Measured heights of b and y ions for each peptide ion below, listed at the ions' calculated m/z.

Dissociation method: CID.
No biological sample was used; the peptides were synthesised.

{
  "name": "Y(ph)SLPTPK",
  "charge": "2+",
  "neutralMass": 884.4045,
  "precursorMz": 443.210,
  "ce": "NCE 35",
  "mz": [739.3062,642.3821,555.3501,541.2058,345.2133,331.0690,278.1787,244.1656,147.1128],
  "I": [4,47,100,7,17,57,2,75,4],
  "ann": ["b6","y6","y5","b4","y3","b2","y5^2","y2","y1"]
}

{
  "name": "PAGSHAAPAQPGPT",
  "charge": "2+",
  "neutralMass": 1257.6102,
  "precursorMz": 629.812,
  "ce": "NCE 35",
  "mz": [1042.5065,888.4323,760.3737,738.3781,667.3409,592.2838,581.2860,570.2882,545.7675,521.7569,521.2466,499.2511,493.2462,444.7198,371.1925,274.1397,217.1183],
  "I": [7,100,5,4,24,33,7,9,1,4,4,4,3,3,54,2,8],
  "ann": ["b12","b10","b9","y8","y7","b7","y13^2","y6","y12^2","b12^2","b6","y5","b11^2","b10^2","y4","y3","y2"]
}

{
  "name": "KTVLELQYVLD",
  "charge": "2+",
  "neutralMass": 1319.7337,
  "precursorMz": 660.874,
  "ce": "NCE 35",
  "mz": [1187.7035,1074.6194,992.5299,975.5510,879.4458,812.4876,750.4033,684.4291,637.3192,594.3553,571.3450,537.8134,509.2606,488.2791,442.3024,346.1973,329.2183,247.1288],
  "I": [1,85,3,17,4,17,9,16,11,100,20,44,9,9,8,3,2,25],
  "ann": ["b10","b9","y8","b8","y7","b7","y6","b6","y5","b10^2","b5","b9^2","y4","b8^2","b4","y3","b3","y2"]
}

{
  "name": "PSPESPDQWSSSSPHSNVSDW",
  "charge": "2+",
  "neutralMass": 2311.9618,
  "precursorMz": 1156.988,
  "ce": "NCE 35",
  "mz": [1902.7889,1815.7568,1606.6769,1289.5393,1285.5331,1202.5072,1198.5011,1115.4752,1111.4691,1108.4618,1064.9458,1028.4432,1024.4370,997.4297,953.9138,951.8981,941.4112,904.3795,847.3581,844.3584,838.3577,803.8420,738.3129,710.2991,707.2995,411.1874],
  "I": [20,1,7,16,17,8,7,10,6,10,100,45,9,1,12,23,3,1,1,1,2,2,2,1,2,6],
  "ann": ["y17","y16","b15","y12","b12","y11","b11","y10","b10","y20^2","y19^2","y9","b9","b19^2","b18^2","y17^2","y8","b17^2","b16^2","y7","b8","b15^2","y13^2","b7","y6","b4"]
}

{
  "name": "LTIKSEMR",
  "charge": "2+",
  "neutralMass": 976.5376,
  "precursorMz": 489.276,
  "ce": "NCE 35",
  "mz": [803.4332,763.4131,672.3926,650.3290,543.3501,522.2341,456.3181,435.2020,432.7340,402.2202,382.2102,325.6682,306.1594,215.1390,175.1190],
  "I": [9,38,50,56,3,82,9,12,44,3,56,12,100,12,15],
  "ann": ["b7","y6","b6","y5","b5","y4","b4","y3","y7^2","b7^2","y6^2","y5^2","y2","b2","y1"]
}

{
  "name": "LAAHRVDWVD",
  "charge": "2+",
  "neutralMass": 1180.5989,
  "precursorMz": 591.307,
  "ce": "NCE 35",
  "mz": [997.4850,949.5002,926.4479,789.3890,763.4210,648.3940,633.2878,549.3256,534.2195,524.7880,499.2462,475.2538,463.7276,419.1925,393.2245,382.2141,233.1132,185.1284],
  "I": [6,12,5,6,23,8,3,5,11,100,13,68,5,9,2,7,2,2],
  "ann": ["y8","b8","y7","y6","b7","b6","y5","b5","y4","b9^2","y8^2","b8^2","y7^2","y3","b4","b7^2","y2","b2"]
}

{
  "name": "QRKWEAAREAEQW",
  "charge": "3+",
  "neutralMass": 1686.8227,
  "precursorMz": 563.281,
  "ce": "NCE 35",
  "mz": [780.3893,742.3737,728.3839,678.3444,613.8231,578.3045,545.2516,513.7832,480.7303,333.1557,205.0972],
  "I": [2,100,2,29,5,2,2,2,2,2,6],
  "ann": ["y12^2","b12^2","b5","b11^2","b10^2","b9^2","y9^2","b8^2","y8^2","y2","y1"]
}

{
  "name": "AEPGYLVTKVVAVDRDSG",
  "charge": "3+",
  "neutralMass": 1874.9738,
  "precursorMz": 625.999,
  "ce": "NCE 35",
  "mz": [1058.5880,917.4687,857.4622,838.4543,831.4247,818.4003,799.9487,789.9279,761.4172,730.3770,721.8981,719.3318,679.8856,664.3846,648.2947,631.3086,614.8505,579.3319,549.2263,529.7977,523.2855,480.2635,409.7038,201.0870],
  "I": [3,2,6,100,2,8,3,2,2,2,2,15,3,9,11,3,5,23,8,8,2,3,5,3],
  "ann": ["b10","y9","b16^2","y16^2","b8","y8","b15^2","y15^2","y14^2","b7","b14^2","y7","y13^2","b13^2","y6","b6","b12^2","b11^2","y5","b10^2","y10^2","b9^2","y8^2","b2"]
}

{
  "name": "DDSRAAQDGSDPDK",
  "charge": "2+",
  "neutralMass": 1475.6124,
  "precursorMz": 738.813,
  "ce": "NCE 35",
  "mz": [1330.5142,1118.4344,1003.4075,932.3956,916.3755,859.3541,744.3271,681.3000,665.7607,623.7866,618.2729,616.2686,580.2706,474.1943,359.1925,262.1397],
  "I": [5,70,10,2,2,21,2,24,1,100,24,3,1,2,37,1],
  "ann": ["b13","b11","b10","y9","b9","b8","b7","y13^2","b13^2","y12^2","y6","b6","y11^2","b4","y3","y2"]
}

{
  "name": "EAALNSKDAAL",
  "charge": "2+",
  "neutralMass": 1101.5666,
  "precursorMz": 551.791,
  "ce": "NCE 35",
  "mz": [973.5313,971.4792,902.4942,900.4421,831.4570,829.4050,718.3730,714.3781,604.3301,586.2831,517.2980,499.2511,487.2693,486.2433,451.7507,450.7247,416.2322,415.2061,389.2031,385.2082,272.1241,203.1390,201.0870],
  "I": [2,19,6,10,7,1,23,3,16,2,7,14,27,100,3,13,5,3,1,6,8,8,2],
  "ann": ["y10","b10","y9","b9","y8","b8","y7","b7","y6","b6","y5","b5","y10^2","b10^2","y9^2","b9^2","y8^2","b8^2","y4","b4","b3","y2","b2"]
}

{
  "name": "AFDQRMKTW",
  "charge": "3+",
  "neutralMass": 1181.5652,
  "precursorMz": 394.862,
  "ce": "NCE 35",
  "mz": [565.2803,556.2713,489.7449,482.7371,425.2236,375.1736,361.1943,334.1397,306.1448,283.1438,219.1128,205.0972],
  "I": [4,21,5,100,41,2,1,17,1,2,13,8],
  "ann": ["y4","y8^2","b8^2","y7^2","y6^2","b6^2","y5^2","b3","y2","y4^2","b2","y1"]
}

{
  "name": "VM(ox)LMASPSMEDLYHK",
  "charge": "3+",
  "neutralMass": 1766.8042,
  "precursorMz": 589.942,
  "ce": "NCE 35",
  "mz": [1277.5830,1119.5139,1022.4612,935.4291,834.8751,811.3566,804.3887,761.3574,746.3575,704.8154,675.3461,649.3048,639.2952,603.7766,562.2728,560.3191,511.7342,491.2356,468.2182,447.2350,360.1952,247.1111],
  "I": [1,6,1,2,9,1,3,100,1,28,3,2,11,7,4,15,1,3,2,2,6,7],
  "ann": ["y11","y9","y8","y7","y14^2","b14^2","y6","y13^2","b7","y12^2","y5","b6","y11^2","y10^2","b5","y4","y8^2","b4","y7^2","y3","b3","b2"]
}

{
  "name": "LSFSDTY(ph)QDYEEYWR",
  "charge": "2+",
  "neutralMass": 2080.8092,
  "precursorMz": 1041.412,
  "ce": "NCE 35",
  "mz": [1907.7047,1881.7003,1734.6320,1721.6255,1647.5999,1558.5621,1532.5730,1431.5253,1429.5195,1300.4769,1188.4956,1137.4136,1060.4370,1022.3867,984.8698,945.4101,941.3538,894.3281,867.8196,824.3036,782.3468,766.7901,716.2663,653.3042,651.2985,550.2507,524.2616,435.2238,361.1983],
  "I": [7,4,38,12,44,21,61,55,25,21,100,28,63,56,22,74,97,24,34,4,79,9,1,71,11,7,62,4,32],
  "ann": ["b14","y13","y12","b13","y11","b12","y10","y9","b11","b10","y8","b9","y7","b8","y14^2","y6","y13^2","b7","y12^2","y11^2","y5","y10^2","y9^2","y4","b6","b5","y3","b4","y2"]
}